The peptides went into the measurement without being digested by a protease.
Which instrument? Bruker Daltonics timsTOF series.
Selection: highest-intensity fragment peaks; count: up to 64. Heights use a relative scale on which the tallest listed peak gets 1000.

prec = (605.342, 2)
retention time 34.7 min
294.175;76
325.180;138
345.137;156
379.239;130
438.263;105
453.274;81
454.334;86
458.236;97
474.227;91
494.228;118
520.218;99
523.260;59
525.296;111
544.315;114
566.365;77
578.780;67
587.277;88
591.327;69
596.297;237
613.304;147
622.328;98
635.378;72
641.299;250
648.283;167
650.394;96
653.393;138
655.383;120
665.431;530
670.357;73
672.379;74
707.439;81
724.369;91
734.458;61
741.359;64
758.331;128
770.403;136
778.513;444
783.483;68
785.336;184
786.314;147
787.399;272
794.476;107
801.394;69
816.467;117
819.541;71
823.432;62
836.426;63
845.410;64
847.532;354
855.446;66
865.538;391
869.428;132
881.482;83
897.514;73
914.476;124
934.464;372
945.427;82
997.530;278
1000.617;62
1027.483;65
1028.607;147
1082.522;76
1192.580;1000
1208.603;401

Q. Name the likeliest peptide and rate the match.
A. VLKPNIISYY (prob. 0.99)

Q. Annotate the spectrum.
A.
665.431,b6+
778.513,b7+
865.538,b8+
847.532,b8-H2O+
997.530,y8+
345.137,y2+
1028.607,b9+
325.180,internal-PNI
869.428,y7+
525.296,internal-PNIIS
438.263,internal-PNII
453.274,internal-LKPN
1000.617,a9+

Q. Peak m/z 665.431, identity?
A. That peak, m/z 665.431, is b6+: the first 6 residues (VLKPNI), charge 1+.